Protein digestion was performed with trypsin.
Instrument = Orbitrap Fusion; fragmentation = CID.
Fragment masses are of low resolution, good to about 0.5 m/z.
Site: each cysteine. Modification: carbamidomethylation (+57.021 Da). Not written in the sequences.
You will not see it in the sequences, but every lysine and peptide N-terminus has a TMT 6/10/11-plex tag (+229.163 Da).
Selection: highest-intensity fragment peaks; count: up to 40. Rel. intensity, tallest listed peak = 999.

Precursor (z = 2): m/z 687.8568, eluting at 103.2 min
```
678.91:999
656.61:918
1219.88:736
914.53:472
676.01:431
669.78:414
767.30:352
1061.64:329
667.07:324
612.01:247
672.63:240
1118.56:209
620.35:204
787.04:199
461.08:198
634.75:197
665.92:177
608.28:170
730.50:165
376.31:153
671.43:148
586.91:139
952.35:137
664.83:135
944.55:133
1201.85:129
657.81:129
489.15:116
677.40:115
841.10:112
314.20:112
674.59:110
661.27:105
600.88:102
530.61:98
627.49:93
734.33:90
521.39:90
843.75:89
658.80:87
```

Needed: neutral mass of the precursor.
The expression (m/z − 1.00728) × 2 evaluates to 1373.699 Da.

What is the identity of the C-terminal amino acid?
Histidine, H.

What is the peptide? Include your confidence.
YQVFFFGTH
How sure: 0.99
Not ruled out: none found

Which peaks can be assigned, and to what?
p-H2O^2: 678.91
b8: 1219.88
b5: 914.53
b4: 767.30
b6: 1061.64
b7: 1118.56
b3: 620.35
y4: 461.08
y5: 608.28
y3: 314.20
b2: 521.39

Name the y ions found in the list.
y3, y4 and y5.

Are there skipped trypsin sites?
No missed sites.

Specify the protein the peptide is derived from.
Hepatoma-derived growth factor (HDGF, P51858), residues 45 to 53; the same sequence is also encoded elsewhere (other genes: 1).

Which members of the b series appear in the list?
b2, b3, b4, b5, b6, b7 and b8.